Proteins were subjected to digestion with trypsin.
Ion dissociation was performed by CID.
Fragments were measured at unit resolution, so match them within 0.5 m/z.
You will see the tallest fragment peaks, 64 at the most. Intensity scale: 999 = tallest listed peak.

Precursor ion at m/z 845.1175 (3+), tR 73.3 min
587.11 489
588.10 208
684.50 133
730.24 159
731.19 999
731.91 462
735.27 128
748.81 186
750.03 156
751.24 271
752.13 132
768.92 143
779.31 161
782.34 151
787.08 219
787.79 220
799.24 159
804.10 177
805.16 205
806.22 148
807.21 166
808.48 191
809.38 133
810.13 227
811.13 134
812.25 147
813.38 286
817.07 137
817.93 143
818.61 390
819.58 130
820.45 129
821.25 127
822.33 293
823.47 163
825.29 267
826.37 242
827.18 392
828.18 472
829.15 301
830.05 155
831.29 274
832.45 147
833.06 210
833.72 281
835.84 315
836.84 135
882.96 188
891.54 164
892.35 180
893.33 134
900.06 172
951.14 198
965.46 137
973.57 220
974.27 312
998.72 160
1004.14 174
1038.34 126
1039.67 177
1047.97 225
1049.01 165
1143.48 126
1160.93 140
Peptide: VLLIVNVASQC[Carbamidomethyl]GLTNSNYPELTK (confidence 90%)
Modified residues: carbamidomethylation on C11
Chemical formula: C111H185N29O36S
Theoretical neutral mass: 2532.3258 Da
Explained intensity: 22%
Backbone bonds with an ion: 9 of 22
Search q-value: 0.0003
Neutral mass: 2532.331 Da
Stretches of unproven order: V1-L2, V5-V7, S9-Q10, C11-N15, N17-Y18, P19-L21, T22-K23
Peak identities:
587.11 y5
588.10 y5 13C
748.81 y13²⁺
751.24 b7
752.13 b7 13C
822.33 b8
823.47 b8 13C
835.84 b16²⁺
951.14 y8
974.27 b18²⁺
1047.97 y19²⁺
1143.48 b21²⁺
1160.93 y21²⁺